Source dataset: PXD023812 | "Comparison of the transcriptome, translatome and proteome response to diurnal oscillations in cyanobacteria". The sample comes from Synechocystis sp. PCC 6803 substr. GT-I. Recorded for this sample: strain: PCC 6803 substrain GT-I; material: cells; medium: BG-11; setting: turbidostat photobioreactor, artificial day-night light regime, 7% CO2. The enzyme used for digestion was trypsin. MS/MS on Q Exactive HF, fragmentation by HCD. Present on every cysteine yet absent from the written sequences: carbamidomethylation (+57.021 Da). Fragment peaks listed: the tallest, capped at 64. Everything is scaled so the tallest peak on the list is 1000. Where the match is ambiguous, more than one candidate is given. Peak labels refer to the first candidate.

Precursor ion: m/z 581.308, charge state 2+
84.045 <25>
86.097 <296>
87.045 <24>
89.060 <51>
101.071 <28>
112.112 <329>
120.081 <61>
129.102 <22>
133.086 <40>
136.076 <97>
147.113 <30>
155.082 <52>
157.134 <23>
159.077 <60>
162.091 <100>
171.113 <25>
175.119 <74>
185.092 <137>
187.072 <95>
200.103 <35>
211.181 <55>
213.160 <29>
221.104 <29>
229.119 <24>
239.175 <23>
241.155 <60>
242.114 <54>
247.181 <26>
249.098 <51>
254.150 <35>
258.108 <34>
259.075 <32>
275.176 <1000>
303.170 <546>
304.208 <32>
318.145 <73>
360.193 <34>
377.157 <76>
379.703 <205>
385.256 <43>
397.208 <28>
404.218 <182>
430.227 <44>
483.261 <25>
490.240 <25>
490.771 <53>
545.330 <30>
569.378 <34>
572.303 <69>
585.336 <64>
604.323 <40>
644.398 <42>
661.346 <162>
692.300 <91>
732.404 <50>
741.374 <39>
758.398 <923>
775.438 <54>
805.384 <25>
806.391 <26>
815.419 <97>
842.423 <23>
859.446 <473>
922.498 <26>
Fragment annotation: 175.119: y1, 385.256: y3, 569.378: y5, 101.071: a1, 572.303: prec-H2O(2+), 84.045: E-H2O immonium, 86.097: L/I immonium, 120.081: F immonium
Top hit: QMFGEALPIR
How sure: 50%